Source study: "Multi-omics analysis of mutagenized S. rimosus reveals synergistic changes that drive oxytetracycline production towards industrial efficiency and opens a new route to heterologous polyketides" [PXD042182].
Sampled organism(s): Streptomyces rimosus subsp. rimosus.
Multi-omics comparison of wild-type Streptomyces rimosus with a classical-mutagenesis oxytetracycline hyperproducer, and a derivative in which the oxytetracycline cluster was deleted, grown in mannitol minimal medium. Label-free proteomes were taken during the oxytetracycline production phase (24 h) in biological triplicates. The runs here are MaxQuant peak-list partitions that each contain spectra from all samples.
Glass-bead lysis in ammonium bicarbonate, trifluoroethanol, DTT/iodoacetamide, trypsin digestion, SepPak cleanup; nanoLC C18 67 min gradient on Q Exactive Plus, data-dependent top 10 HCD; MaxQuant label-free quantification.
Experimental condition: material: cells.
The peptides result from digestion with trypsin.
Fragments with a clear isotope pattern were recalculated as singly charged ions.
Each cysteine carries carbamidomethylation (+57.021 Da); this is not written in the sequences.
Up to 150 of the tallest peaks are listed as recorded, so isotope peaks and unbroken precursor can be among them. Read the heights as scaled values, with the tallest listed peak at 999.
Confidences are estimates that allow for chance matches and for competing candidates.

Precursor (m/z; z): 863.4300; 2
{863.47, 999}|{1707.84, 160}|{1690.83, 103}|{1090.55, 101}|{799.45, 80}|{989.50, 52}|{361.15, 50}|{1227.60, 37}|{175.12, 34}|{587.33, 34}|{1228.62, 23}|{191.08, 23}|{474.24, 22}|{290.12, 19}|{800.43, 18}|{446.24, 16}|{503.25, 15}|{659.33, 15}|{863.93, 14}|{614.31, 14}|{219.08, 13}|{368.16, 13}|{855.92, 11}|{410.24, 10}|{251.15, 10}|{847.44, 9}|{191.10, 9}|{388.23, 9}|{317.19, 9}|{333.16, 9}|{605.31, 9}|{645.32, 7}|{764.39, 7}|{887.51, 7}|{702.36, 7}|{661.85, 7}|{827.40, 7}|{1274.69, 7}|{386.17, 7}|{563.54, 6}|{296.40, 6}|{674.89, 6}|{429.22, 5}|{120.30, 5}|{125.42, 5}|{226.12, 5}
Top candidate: QAADLHTSTVDQAAAAR
How sure: 99%
Close rivals: nothing close
Elemental formula: C70H116N24O27
Backbone bonds with an ion: 9 of 16
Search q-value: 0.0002
Source protein: 2-aminoadipate transaminase (lysN3, A0ABY3Z9C6)
Taxon: Streptomyces rimosus
Measured neutral mass: 1724.845 Da
Stretches of unproven order: Q1-D4, S8-V10, Q12-A13
Peak identities:
mz,ion
175.12,y1
317.19,y3
368.16,b4-18
386.17,b4
388.23,y4
587.33,y6
605.31,y12-18^2
614.31,y12^2
661.85,y13-18^2
702.36,y7
989.50,y10
1090.55,y11
1227.60,y12